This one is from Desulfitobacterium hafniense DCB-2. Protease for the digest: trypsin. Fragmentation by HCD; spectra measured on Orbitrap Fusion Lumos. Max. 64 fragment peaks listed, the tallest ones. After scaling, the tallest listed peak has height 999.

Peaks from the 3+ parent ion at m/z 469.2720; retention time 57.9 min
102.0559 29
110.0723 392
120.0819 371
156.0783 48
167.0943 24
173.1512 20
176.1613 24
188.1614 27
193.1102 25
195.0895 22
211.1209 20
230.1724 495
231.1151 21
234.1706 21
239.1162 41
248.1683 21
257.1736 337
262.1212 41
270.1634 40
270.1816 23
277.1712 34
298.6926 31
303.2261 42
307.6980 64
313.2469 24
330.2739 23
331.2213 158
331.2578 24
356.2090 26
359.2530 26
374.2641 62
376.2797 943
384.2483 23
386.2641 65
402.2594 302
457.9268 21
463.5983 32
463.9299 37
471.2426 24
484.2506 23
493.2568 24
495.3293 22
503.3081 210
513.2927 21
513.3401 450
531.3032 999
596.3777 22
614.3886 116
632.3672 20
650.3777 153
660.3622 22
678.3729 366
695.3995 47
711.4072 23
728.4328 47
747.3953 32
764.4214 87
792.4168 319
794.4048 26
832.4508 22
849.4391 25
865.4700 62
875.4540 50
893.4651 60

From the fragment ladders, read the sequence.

The precursor has m/z 469.2720 and charge 3+, which gives a neutral mass of 1404.794 Da.

y ladder (C-terminus first), start = water + proton (19.018):
y1 376.2797: +357.2619 = K(+229.16)
y2 513.3401: +137.0604 = H
y3 614.3886: +101.0485 = T
y4 728.4328: +114.0442 = N
Taking the last y ion from MH+ leaves 677.37 = a gap of unknown composition

b series (read from the N-terminus; start 1.007, a proton):
b1 331.2213: +330.2140 = T with the terminal +229.16
b2 402.2594: +71.0381 = A
b3 531.3032: +129.0438 = E
b4 678.3729: +147.0697 = F
b5 792.4168: +114.0439 = N
b6 893.4651: +101.0483 = T
Gap between the last b ion and the whole peptide (MH+, less water): 494.33 = a gap (could be H + K(+229.16), in either order)

Peptide matched to the spectrum: (+229.16)-TAEFNTHK(+229.16), computed mass 1404.777 Da.

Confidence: confident, 99%
Peak identities: 102.0559 imm. E, 110.0723 imm. H, 120.0819 imm. F, 211.1209 int. TH-CO, 230.1724 tag ion, 239.1162 int. TH, 257.1736 y2++, 262.1212 int. FN, 298.6926 y3-H2O++, 303.2261 a1, 307.6980 y3++, 331.2213 b1, 356.2090 y4-NH3++, 359.2530 y1-NH3, 374.2641 a2, 376.2797 y1, 384.2483 b2-H2O, 402.2594 b2, 463.5983 precursor-NH3+++, 463.9299 precursor-NH3+++ 13C, 495.3293 y2-H2O, 503.3081 a3, 513.2927 b3-H2O, 513.3401 y2, 531.3032 b3, 596.3777 y3-H2O, 614.3886 y3, 650.3777 a4, 660.3622 b4-H2O, 678.3729 b4, 711.4072 y4-NH3, 728.4328 y4, 764.4214 a5, 792.4168 b5, 865.4700 a6, 875.4540 b6-H2O, 893.4651 b6